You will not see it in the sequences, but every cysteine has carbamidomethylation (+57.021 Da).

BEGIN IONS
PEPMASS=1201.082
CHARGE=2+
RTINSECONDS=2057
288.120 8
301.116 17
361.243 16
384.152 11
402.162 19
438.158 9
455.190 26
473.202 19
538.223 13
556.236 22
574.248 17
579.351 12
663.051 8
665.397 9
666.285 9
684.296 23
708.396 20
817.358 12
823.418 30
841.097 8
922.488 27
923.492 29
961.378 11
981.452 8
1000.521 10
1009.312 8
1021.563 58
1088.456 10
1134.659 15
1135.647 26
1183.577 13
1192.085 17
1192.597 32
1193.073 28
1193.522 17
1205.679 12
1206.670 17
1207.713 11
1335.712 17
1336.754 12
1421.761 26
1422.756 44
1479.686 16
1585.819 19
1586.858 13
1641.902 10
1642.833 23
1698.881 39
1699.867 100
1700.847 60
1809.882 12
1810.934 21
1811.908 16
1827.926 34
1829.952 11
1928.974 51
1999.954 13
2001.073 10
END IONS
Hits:
1. DGQTATQGGYSEAIVVDEAFTLK with an M+1 precursor 65%
2. another sequence or form 35%
Precursor neutral mass: 2400.149 Da (M+1 peak)
Peak labels:
ion	m/z
y9	1021.563
y13 iso1	1422.756
y16	1698.881
precursor-NH3^2 iso1	1192.597
y7	823.418
y8 iso1	923.492
y8	922.488
b5-H2O	455.190
y13	1421.761
b7-H2O	684.296
b6-H2O	556.236
y6	708.396
b4	402.162
b5	473.202
precursor-NH3^2	1192.085
b3	301.116
b6	574.248
y3	361.243
y10	1134.659
y17-NH3	1809.882
y11	1205.679
y5	579.351
b4-H2O	384.152
int(SEA)	288.120

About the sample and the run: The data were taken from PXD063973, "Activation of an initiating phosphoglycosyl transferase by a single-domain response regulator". The sample under study is from Myxococcus xanthus DK 1622. Recorded for this sample: strain: DK1622 background; material: cells. The proteins were cleaved with trypsin. Fragmentation by HCD; spectra measured on Orbitrap Exploris 480.